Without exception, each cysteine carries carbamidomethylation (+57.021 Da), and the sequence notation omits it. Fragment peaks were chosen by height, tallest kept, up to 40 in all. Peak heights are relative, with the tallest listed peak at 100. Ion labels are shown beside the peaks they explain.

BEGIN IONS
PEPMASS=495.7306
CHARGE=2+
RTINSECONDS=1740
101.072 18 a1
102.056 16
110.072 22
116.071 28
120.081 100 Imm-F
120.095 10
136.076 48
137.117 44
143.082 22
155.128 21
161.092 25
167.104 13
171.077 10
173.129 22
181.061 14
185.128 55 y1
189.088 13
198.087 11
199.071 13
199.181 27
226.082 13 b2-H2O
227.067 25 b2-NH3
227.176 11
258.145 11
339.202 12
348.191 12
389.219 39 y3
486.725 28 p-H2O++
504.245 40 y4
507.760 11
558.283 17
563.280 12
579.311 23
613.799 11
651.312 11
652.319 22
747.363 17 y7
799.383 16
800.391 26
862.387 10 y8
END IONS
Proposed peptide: QDGSVDFGR(+10)
ID confidence: 99%
Runners-up: -
Formula: C34[13C]6H61N9[15N]4O16; Calculated monoisotopic mass: 989.4442 Da; Bond coverage: 5 of 8; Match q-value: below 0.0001; Residues the ladder does not order: G3-V5, F7-G8

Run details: The study looks for host proteins near annexin A3 (ANXA3) in hepatitis C virus-infected hepatoma cells, using BioID2 proximity labeling with SILAC quantification. ANXA3-BioID2 or BioID2-only cells, HCV-infected or uninfected, were biotin-labeled. Sample conditions: organism: Homo sapiens; hepatitis C virus; strain: Huh7.5; material: cell lysate streptavidin pull-down; extract: biotinylated proteins, streptavidin enrichment, in-gel trypsin digest. Protein cleavage by trypsin. Fragmentation by HCD; spectra measured on Q Exactive.